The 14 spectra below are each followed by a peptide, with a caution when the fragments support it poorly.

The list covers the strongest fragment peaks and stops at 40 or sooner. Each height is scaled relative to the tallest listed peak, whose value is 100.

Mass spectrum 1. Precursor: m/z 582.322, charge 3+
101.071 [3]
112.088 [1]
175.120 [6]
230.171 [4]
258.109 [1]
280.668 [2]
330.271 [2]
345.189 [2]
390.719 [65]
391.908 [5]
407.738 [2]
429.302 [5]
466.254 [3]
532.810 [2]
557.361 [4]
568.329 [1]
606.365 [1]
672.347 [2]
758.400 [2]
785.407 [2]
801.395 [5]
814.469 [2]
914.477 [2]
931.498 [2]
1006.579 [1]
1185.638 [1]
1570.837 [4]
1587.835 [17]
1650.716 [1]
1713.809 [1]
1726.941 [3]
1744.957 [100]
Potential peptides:
- (+229.16)-KAQQELEEQTRR, low
- K(+229.16)AQQELEEQTRR, low
Too few site-determining ions to place the modification firmly.
Species: Mus musculus; Measured neutral mass: 1743.944 Da
Peak labels for the leading candidate:
- imm. Q, 101.071
- imm. R-NH3, 112.088
- y1, 175.120
- whole tag, 230.171
- y4++, 280.668
- a1, 330.271
- y5++, 345.189
- b5++, 407.738
- b2, 429.302
- y7++, 466.254
- b3, 557.361
- y5-NH3, 672.347
- y6-NH3, 801.395
- b5, 814.469
- y7-NH3, 914.477
- y7, 931.498
- b8, 1185.638
- b11, 1570.837
- p, 1744.957

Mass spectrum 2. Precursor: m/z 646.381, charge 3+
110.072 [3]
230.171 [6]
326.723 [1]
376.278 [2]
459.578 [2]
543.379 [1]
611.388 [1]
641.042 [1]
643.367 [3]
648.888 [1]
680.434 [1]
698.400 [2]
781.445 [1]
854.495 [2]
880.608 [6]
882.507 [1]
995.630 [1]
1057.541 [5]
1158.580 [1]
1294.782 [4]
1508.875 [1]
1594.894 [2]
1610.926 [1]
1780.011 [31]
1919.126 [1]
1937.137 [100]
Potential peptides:
- (+229.16)-LGQN(+0.98)GIEDFK(+229.16)K(+229.16), fairly high
Molecular formula: C79[13C]12H148N17[15N]3O25; Measured neutral mass: 1936.121 Da; Residues the ladder does not order: G2-N4, G5-E7, F9-K10
Peak labels:
- whole tag, 230.171
- y1, 376.278
- b4, 643.367
- b10++, 781.445
- y3, 880.608
- y4, 995.630
- b8, 1057.541
- y7, 1294.782
- y10, 1594.894
- p, 1937.137

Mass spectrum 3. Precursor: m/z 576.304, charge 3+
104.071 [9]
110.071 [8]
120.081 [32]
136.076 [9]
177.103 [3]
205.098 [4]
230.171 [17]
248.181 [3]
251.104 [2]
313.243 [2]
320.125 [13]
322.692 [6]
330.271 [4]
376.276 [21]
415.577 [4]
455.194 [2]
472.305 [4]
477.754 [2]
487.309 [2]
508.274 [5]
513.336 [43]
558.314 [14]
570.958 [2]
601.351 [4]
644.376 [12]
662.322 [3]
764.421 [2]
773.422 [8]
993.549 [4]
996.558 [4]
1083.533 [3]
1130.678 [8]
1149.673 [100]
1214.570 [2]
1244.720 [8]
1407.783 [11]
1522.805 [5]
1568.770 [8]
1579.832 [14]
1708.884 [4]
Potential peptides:
- FGDYNK(+229.16)EMHK(+229.16), high
Molecular formula: C72[13C]8H121N17[15N]2O21S; Species: Mus musculus; Measured neutral mass: 1725.890 Da; Residues the ladder does not order: none
Peak labels:
- imm. H, 110.071
- imm. F, 120.081
- imm. Y, 136.076
- a2, 177.103
- b2, 205.098
- whole tag, 230.171
- b3, 320.125
- y3++, 322.692
- y1, 376.276
- internal-NK(+229.16), 472.305
- b6++, 477.754
- internal-K(+229.16)E, 487.309
- y8+++, 508.274
- y2, 513.336
- internal-NK(+229.16)E, 601.351
- y3, 644.376
- internal-YNK(+229.16)E, 764.421
- y4, 773.422
- b7, 1083.533
- y5, 1130.678
- b8, 1214.570
- y6, 1244.720
- y7, 1407.783
- y8, 1522.805
- y9, 1579.832

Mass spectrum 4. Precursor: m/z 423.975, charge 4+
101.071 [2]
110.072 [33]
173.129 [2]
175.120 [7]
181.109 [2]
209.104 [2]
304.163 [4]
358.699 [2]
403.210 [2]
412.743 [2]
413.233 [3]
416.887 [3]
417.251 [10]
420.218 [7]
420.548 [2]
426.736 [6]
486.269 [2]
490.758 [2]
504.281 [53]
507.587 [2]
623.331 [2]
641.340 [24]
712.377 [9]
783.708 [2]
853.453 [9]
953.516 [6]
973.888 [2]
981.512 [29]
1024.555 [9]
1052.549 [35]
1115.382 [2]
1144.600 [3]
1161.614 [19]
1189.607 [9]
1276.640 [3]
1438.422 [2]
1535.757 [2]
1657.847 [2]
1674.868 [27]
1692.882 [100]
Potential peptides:
- (+229.16)-GSRGQ(+0.98)HQAHSLER, fairly high
- (+229.16)-GSRGQHQ(+0.98)AHSLER, very low
Too few site-determining ions to place the modification firmly.
Molecular formula: C66[13C]4H114N25[15N]O23; Species: Mus musculus; Measured neutral mass: 1691.871 Da; Residues the ladder does not order: G1-Q5
Peak labels for the leading candidate:
- imm. Q, 101.071
- imm. H, 110.072
- y1, 175.120
- internal-AH-CO, 181.109
- internal-AH, 209.104
- y2, 304.163
- b5++, 358.699
- y3, 417.251
- y4-H2O, 486.269
- y4, 504.281
- y5-H2O, 623.331
- y5, 641.340
- y6, 712.377
- b6, 853.453
- a7, 953.516
- b7, 981.512
- a8, 1024.555
- b8, 1052.549
- a9, 1161.614
- b9, 1189.607
- b10, 1276.640
- p, 1692.882

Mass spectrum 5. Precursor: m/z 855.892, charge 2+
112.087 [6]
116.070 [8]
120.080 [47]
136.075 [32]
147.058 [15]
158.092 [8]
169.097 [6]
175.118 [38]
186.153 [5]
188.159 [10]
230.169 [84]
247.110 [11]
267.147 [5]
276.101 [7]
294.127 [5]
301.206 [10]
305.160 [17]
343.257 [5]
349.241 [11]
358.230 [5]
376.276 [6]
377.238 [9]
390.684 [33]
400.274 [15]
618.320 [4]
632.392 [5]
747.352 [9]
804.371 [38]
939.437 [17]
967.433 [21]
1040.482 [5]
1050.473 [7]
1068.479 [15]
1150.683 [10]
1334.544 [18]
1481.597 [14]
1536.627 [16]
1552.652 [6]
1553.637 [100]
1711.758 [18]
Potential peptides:
- (+229.16)-FSD(-18.01)EGGYTC(+71.04)FFR, low
- (+229.16)-FS(-18.01)DEGGYTC(+71.04)FFR, very low
- (+229.16)-FSDE(-18.01)GGYTC(+71.04)FFR, very low
Too few site-determining ions to place the modification firmly.
Species: Mus musculus; Measured neutral mass: 1709.769 Da
Peak labels for the leading candidate:
- imm. R-NH3, 112.087
- imm. F, 120.080
- imm. Y, 136.075
- y1-NH3, 158.092
- y1, 175.118
- whole tag, 230.169
- y2-NH3, 305.160
- a1, 349.241
- b1, 377.238
- b5, 747.352
- b6, 804.371
- a7, 939.437
- b7, 967.433
- a8, 1040.482
- b8-H2O, 1050.473
- b8, 1068.479
- y11, 1334.544

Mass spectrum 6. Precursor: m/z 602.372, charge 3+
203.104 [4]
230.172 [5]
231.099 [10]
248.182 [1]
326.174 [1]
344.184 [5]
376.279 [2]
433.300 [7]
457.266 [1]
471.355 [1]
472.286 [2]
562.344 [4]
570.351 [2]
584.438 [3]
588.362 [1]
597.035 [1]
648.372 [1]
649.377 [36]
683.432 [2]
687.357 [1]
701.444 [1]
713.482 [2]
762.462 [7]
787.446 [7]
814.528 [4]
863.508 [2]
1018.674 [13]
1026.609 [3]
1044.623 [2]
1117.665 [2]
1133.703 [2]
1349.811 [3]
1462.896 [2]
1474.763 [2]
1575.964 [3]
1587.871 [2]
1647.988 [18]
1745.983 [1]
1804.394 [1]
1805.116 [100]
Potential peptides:
- (+229.16)-TVEIN(+0.98)GEK(+229.16)VK(+229.16), very low
Measured neutral mass: 1804.094 Da
Peak labels:
- whole tag, 230.172
- y1, 376.279
- b5, 787.446
- y5, 1018.674
- y6, 1133.703

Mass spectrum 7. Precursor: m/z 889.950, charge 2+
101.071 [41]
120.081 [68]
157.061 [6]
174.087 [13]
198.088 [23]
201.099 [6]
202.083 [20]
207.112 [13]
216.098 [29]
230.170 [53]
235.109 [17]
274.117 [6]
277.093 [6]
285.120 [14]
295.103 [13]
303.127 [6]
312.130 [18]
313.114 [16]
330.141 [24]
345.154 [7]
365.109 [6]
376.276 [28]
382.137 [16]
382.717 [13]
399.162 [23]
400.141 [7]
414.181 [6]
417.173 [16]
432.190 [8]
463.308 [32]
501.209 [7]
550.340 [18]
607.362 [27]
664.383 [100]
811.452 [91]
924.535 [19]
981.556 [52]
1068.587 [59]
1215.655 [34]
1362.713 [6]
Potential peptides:
- NSQSFFSGLFGGSSK(+229.16), high
Molecular formula: C77[13C]4H120N19[15N]O25; Species: Mus musculus; Measured neutral mass: 1777.885 Da; Residues the ladder does not order: N1-S2
Peak labels:
- imm. Q, 101.071
- imm. F, 120.081
- a2, 174.087
- internal-SQ-H2O, 198.088
- b2, 202.083
- internal-SF-CO, 207.112
- internal-SQ, 216.098
- whole tag, 230.170
- internal-SF, 235.109
- b3-H2O, 312.130
- b3-NH3, 313.114
- b3, 330.141
- y1, 376.276
- b4-H2O, 399.162
- b4, 417.173
- y2, 463.308
- y3, 550.340
- y4, 607.362
- y5, 664.383
- y6, 811.452
- y7, 924.535
- y8, 981.556
- y9, 1068.587
- y10, 1215.655

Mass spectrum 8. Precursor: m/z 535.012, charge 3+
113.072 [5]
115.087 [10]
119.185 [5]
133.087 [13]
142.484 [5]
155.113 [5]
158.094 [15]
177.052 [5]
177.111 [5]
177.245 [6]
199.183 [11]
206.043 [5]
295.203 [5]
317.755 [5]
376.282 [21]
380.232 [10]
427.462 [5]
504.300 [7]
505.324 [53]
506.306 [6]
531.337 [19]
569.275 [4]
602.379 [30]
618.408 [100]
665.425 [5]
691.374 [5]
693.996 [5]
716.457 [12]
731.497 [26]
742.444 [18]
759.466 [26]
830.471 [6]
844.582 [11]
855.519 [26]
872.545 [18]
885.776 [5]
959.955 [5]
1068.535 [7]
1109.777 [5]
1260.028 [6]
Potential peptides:
- (+229.16)-STLARLILEK(+229.16) as its M+1 isotope, fairly high
Molecular formula: C67[13C]8H134N16[15N]2O19; Species: Mus musculus; Measured neutral mass: 1602.014 Da (M+1 peak); Residues the ladder does not order: S1-L3
Peak labels:
- y1, 376.282
- y2, 505.324
- b3, 531.337
- b4, 602.379
- y3, 618.408
- y4, 731.497
- y5, 844.582

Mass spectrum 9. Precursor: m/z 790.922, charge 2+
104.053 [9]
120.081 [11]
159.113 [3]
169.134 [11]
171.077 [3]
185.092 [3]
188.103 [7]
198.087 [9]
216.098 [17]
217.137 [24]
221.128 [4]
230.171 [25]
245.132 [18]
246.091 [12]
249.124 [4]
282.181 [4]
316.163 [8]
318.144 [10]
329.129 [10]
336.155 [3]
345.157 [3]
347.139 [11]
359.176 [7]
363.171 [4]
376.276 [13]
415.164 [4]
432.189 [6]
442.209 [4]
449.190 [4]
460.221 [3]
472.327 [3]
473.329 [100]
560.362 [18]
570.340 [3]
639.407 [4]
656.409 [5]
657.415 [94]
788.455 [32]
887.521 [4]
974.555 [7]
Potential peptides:
- IMNTFSVMPSPK(+229.16), high
Molecular formula: C68[13C]4H118N15[15N]O19S2; Measured neutral mass: 1579.829 Da; Residues the ladder does not order: I1-M2
Peak labels:
- imm. M, 104.053
- imm. F, 120.081
- internal-PS, 185.092
- internal-NT-CO, 188.103
- internal-NT-H2O, 198.087
- internal-NT, 216.098
- a2, 217.137
- internal-TF-CO, 221.128
- whole tag, 230.171
- b2, 245.132
- internal-MN, 246.091
- internal-TF, 249.124
- internal-TFS-H2O, 318.144
- internal-MNT-H2O, 329.129
- internal-TFS, 336.155
- internal-MNT, 347.139
- b3, 359.176
- y1, 376.276
- b4-H2O, 442.209
- b4, 460.221
- y2, 473.329
- y3, 560.362
- y4-H2O, 639.407
- y4, 657.415
- y5, 788.455
- y6, 887.521
- y7, 974.555

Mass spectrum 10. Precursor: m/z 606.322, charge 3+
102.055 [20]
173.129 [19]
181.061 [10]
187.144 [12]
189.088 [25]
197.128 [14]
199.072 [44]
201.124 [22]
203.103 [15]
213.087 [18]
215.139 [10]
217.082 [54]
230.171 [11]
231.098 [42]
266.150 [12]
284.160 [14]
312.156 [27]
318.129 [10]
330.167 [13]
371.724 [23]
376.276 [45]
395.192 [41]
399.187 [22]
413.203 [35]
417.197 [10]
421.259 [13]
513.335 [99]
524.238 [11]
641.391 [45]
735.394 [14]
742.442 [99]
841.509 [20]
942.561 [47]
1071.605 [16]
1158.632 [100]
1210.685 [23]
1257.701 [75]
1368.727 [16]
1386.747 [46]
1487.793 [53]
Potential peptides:
- ESLTEVSETVTQHK(+229.16), high
Molecular formula: C74[13C]4H130N19[15N]O29; Species: Mus musculus; Measured neutral mass: 1815.944 Da; Residues the ladder does not order: E1-S2
Peak labels:
- a1, 102.055
- internal-SL-CO, 173.129
- internal-LT-CO, 187.144
- a2, 189.088
- internal-LT-H2O, 197.128
- b2-H2O, 199.072
- internal-SL, 201.124
- internal-TE-CO, 203.103
- internal-TE-H2O, 213.087
- internal-LT, 215.139
- b2, 217.082
- whole tag, 230.171
- internal-TE, 231.098
- b3-H2O, 312.156
- internal-SET, 318.129
- b3, 330.167
- y4++, 371.724
- y1, 376.276
- b4-H2O, 413.203
- internal-TEVS, 417.197
- y5++, 421.259
- y2, 513.335
- y3, 641.391
- y11-H2O++, 735.394
- y4, 742.442
- y5, 841.509
- y6, 942.561
- y7, 1071.605
- y8, 1158.632
- y9, 1257.701
- y10-H2O, 1368.727
- y10, 1386.747
- y11, 1487.793

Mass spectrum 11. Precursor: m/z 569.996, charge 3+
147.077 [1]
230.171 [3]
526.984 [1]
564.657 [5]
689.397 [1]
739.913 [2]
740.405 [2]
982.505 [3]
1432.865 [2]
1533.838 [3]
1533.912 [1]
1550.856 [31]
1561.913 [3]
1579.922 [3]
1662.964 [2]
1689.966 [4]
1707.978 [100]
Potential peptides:
- (+229.16)-TK(+229.16)EK(+229.16)EEQ(+0.98)Q, low
Measured neutral mass: 1706.966 Da
Peak labels:
- y1, 147.077
- whole tag, 230.171
- y7++, 689.397
- b6, 1432.865
- a7, 1533.912
- b7, 1561.913
- p, 1707.978

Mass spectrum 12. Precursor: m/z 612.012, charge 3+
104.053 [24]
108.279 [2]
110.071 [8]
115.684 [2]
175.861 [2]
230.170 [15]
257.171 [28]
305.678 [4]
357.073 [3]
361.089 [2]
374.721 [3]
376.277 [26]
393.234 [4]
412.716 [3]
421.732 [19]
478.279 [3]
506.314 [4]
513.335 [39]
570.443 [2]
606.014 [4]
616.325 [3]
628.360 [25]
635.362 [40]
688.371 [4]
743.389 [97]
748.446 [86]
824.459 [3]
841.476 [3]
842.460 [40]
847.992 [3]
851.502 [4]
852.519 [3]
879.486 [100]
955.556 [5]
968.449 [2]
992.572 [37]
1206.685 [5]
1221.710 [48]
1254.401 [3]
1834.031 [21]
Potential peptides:
- (+229.16)-YLELMIVN(+0.98)DHK(+229.16), high
Molecular formula: C78[13C]8H138N16[15N]2O23S; Species: Mus musculus; Measured neutral mass: 1833.014 Da; Residues the ladder does not order: none
Peak labels:
- imm. M, 104.053
- imm. H, 110.071
- whole tag, 230.170
- y2++, 257.171
- y3-H2O++, 305.678
- y1, 376.277
- b1, 393.234
- y5++, 421.732
- y6++, 478.279
- b2, 506.314
- y2, 513.335
- p-H2O+++, 606.014
- y3, 628.360
- b3, 635.362
- y4, 743.389
- b4, 748.446
- y5, 842.460
- b5, 879.486
- b6, 992.572
- p, 1834.031

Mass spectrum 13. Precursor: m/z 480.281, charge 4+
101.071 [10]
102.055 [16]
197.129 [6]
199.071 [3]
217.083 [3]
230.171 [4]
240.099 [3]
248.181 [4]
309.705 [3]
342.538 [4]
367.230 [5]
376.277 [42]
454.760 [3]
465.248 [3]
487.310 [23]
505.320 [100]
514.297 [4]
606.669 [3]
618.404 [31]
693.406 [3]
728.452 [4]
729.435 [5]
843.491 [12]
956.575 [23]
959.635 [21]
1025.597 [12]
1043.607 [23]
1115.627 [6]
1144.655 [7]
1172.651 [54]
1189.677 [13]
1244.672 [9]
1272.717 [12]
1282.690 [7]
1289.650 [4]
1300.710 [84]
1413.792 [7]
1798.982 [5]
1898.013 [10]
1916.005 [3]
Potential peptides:
- RAEK(+229.16)ELSEQIEK(+229.16), high
Molecular formula: C77[13C]8H146N20[15N]2O27; Species: Mus musculus; Measured neutral mass: 1917.095 Da; Residues the ladder does not order: R1-E5
Peak labels:
- imm. Q, 101.071
- imm. E, 102.055
- internal-SE-H2O, 199.071
- internal-SE, 217.083
- whole tag, 230.171
- y3++, 309.705
- y1, 376.277
- y2-H2O, 487.310
- y2, 505.320
- y3, 618.404
- y4-H2O, 728.452
- y4-NH3, 729.435
- b5, 843.491
- b6, 956.575
- b7-H2O, 1025.597
- b7, 1043.607
- a8, 1144.655
- b8, 1172.651
- a9, 1272.717
- b9-H2O, 1282.690
- b9, 1300.710
- b10, 1413.792

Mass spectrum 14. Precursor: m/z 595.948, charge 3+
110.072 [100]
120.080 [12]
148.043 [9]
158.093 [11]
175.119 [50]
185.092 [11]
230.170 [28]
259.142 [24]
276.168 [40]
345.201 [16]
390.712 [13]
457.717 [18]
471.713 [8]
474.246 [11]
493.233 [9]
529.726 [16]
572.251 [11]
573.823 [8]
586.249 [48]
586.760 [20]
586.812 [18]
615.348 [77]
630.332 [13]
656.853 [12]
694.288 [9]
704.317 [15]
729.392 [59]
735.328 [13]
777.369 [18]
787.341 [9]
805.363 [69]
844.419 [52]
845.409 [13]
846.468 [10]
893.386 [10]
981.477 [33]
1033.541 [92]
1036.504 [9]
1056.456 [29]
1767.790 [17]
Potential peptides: unassigned
Measured neutral mass: 1784.822 Da

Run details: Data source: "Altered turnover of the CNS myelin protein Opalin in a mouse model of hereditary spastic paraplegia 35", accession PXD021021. Sample source (organism): Mus musculus. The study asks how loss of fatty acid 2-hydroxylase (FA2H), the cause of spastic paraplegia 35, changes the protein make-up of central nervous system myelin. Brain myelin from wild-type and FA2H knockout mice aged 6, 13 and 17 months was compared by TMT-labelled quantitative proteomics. The protease here was trypsin. Instrument used: LTQ Orbitrap Velos. Fragment peaks have been charge-reduced to 1+ wherever their charge could be determined.